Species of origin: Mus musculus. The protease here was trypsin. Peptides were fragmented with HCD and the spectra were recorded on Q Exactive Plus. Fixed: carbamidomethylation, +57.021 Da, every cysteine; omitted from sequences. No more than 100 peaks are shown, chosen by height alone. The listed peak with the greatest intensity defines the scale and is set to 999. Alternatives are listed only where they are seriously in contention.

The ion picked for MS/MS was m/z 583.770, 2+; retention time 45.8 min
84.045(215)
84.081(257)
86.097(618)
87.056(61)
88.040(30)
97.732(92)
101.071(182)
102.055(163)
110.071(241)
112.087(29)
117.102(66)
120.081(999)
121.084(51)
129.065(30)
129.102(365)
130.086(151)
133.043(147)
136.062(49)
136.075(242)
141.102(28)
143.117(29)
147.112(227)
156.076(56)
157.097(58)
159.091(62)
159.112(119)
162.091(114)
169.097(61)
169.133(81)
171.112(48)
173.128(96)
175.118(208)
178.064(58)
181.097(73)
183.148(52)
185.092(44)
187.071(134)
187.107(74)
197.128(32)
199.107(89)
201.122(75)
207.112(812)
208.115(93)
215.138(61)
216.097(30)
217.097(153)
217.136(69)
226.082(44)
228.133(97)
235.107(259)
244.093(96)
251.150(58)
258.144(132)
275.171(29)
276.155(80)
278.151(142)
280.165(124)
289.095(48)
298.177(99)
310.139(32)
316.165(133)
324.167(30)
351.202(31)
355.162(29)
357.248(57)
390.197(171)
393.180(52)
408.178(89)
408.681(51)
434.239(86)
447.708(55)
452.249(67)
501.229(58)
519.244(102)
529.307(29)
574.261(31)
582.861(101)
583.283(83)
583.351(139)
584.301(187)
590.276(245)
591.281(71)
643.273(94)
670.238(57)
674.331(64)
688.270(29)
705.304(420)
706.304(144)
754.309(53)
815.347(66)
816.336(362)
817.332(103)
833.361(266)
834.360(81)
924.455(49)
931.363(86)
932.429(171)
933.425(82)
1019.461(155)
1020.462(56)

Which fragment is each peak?
y1 +K (147.112), y2 +E (276.155), y3 +N (390.197), y4 +E (519.244), y5 +A (590.276), y6 +D (705.304), y7 +Q (833.361), y8 +V (932.429), y9 +S (1019.461), b2 +FS (235.107), y1-18 (129.102), y1-17 (130.086), y2-18 (258.144), y4-18 (501.229), y6-17 (688.270), y7-18 (815.347), y7-17 (816.336), y7-18^2+ (408.178), b2-18 (217.097), b3-18 (316.165), a2 (207.112), SV-28 internal (159.112), SV-18 internal (169.097), DA internal (187.071), SV internal (187.107), QD-28 internal (216.097), VQ internal (228.133), QD internal (244.093), E-18 immonium (84.045), K-17 immonium (84.081), N immonium (87.056), D immonium (88.040), Q immonium (101.071), E immonium (102.055), F immonium (120.081), F immonium M+1 (121.084), a2 M+1 (208.115), y7-18^2+ M+1 (408.681), y5 M+1 (591.281), y6 M+1 (706.304), y7 M+1 (834.360), y8 M+1 (933.425), y9 M+1 (1020.462)

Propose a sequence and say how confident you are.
{"FSVQDAENEK": "firm, 99%"}